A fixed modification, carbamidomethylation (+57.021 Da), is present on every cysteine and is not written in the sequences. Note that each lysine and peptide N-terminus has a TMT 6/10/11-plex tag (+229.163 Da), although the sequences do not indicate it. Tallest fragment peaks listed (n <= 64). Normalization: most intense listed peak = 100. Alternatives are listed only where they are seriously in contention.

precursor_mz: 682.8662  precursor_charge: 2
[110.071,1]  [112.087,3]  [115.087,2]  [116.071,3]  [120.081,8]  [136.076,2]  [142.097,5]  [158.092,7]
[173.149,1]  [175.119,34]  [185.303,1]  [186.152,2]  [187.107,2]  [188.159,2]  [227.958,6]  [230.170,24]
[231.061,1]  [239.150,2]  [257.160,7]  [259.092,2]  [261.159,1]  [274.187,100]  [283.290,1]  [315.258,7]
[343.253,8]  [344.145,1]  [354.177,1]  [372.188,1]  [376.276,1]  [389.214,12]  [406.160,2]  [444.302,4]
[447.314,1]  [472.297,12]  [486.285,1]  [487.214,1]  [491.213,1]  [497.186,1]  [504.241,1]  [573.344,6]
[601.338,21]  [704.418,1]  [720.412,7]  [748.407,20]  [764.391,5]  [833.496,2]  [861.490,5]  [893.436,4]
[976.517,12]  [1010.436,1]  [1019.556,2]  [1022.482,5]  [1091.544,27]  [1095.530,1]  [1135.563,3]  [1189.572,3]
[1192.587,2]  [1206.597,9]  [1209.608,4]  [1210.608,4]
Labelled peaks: imm(R-NH3) (112.087), imm(F) (120.081), y1-NH3+ (158.092), y1+ (175.119), whole tag (230.170), DD internal (231.061), y2-NH3+ (257.160), EE internal (259.092), FI internal (261.159), y2+ (274.187), a1+ (315.258), b1+ (343.253), IDD internal (344.145), y3-NH3+ (372.188), y3+ (389.214), EEF internal (406.160), a2+ (444.302), b2+ (472.297), y4-NH3+ (487.214), FIDD internal (491.213), y4+ (504.241), a3+ (573.344), b3+ (601.338), a4+ (720.412), b4+ (748.407), y6+ (764.391), a5+ (833.496), b5+ (861.490), y7+ (893.436), b6+ (976.517), y8+ (1022.482), b7+ (1091.544)
Leading candidate: LEEFIDDVR
Confidence: very strong
Formula: C58[13C]4H98N13[15N]O20
Monoisotopic mass: 1363.7186 Da
Error: -0.6 ppm
Share of listed intensity explained: 84%
Bonds covered: 8 of 8
Neutral mass: 1363.718 Da

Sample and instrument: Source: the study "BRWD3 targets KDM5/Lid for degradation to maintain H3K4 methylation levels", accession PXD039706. The sample comes from Drosophila melanogaster. Conditions of this sample: material: embryos; time: 18-24 h after egg laying; extract: anti-HA immunoprecipitation; mixed conditions: BRWD3-HA IP and Oregon-R control IP, 3 replicates each. Digestion enzyme: trypsin. Fragmentation: HCD; instrument: Orbitrap Fusion.